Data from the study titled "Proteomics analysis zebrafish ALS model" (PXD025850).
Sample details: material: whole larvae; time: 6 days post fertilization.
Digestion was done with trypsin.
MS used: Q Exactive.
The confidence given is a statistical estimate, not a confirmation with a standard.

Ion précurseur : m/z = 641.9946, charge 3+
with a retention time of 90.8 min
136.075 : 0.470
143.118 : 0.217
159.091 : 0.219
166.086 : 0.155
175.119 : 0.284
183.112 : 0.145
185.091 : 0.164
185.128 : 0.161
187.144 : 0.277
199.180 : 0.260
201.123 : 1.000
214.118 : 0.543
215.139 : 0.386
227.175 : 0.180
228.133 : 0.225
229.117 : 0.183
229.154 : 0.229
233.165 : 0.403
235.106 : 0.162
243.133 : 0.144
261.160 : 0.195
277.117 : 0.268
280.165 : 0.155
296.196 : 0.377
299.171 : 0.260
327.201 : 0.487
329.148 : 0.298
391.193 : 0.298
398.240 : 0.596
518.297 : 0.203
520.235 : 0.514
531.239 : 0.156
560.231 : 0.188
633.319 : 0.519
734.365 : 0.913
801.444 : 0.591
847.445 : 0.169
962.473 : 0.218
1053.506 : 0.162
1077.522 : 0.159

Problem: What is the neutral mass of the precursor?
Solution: 1922.962 Da. Working: subtract the proton mass 1.00728 from the m/z, then multiply by 3.

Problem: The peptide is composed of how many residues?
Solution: Peptide length = 16 residues.

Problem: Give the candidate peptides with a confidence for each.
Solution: FLKEPAFEDITLESER
Estimated confidence: confident

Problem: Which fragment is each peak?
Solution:
y1	175.119
y3	391.193
y4	520.235
y5	633.319
y6	734.365
y7	847.445
y8	962.473
b2	261.160
b4	518.297
b9	1077.522
b5-H2O^2+	299.171
a2	233.165
int PAFED	560.231

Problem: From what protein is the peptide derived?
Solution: Pre-mRNA-processing factor 40 homolog A (prpf40a, Q7ZUE4), residues 668 to 683.